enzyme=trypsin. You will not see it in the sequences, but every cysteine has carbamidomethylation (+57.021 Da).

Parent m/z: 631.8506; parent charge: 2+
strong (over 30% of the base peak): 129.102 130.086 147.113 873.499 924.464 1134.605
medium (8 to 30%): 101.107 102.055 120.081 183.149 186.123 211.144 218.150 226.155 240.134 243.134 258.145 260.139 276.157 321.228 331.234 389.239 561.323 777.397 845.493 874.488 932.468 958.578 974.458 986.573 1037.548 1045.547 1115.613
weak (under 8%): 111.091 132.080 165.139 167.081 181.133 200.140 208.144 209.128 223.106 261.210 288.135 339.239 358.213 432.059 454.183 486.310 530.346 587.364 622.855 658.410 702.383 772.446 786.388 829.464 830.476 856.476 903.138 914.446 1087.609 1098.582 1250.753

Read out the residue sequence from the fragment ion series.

The precursor at m/z 631.8506, charge 2+, has a neutral mass of 1261.687 Da.

y series, read from the C-terminus, starting from water plus a proton (19.018):
y1 147.113: +128.095 = K
y2 218.150: +71.037 = A
y3 331.234: +113.084 = L/I
y5 561.323: +230.089 = maybe E + T, or M + V; order not shown
y7 777.397: +216.074 = maybe D + T, or E + S; order not shown
y8 924.464: +147.067 = F
y9 1037.548: +113.084 = L/I
y10 1134.605: +97.057 = P
Intact peptide (MH+) less the final y ion: 128.09 = K

The b ladder begins at 1.007 (a proton) and is read from the N-terminus:
b2 226.155: +225.148 = maybe K + P; order not shown
b3 339.239: +113.084 = L/I
b4 486.310: +147.071 = F
b6 702.383: +216.073 = maybe D + T, or E + S; order not shown
b8 932.468: +230.085 = maybe E + T; order not shown
b9 1045.547: +113.079 = L/I
Last b ion to whole peptide (MH+, less water): 199.14 = maybe A + K; order not shown

The steps fix KPLF<gap 216.073><gap 230.085>LAK, where a mass stands for residues that they leave open. L is written for L/I.

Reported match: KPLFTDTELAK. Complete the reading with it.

The gap of 216.073 is TD, calculated 216.075.
The gap of 230.085 is TE, calculated 230.090.
The whole peptide comes to 1261.692 Da, against 1261.687 measured.

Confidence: confident
Marked peaks: a1 101.11, imm(E) 102.06, imm(F) 120.08, y1-H2O 129.10, y1-NH3 130.09, y1 147.11, int(PL-CO) 183.15, y2-H2O 200.14, b2-H2O 208.14, b2-NH3 209.13, int(PL) 211.14, y2 218.15, b2 226.16, int(EL) 243.13, b3-H2O 321.23, y3 331.23, b3 339.24, int(PLF) 358.21, b4 486.31, y5 561.32, b6 702.38, y7 777.40, y8 924.46, b8 932.47, y9 1037.55, b9 1045.55, b10-H2O 1098.58, y10 1134.61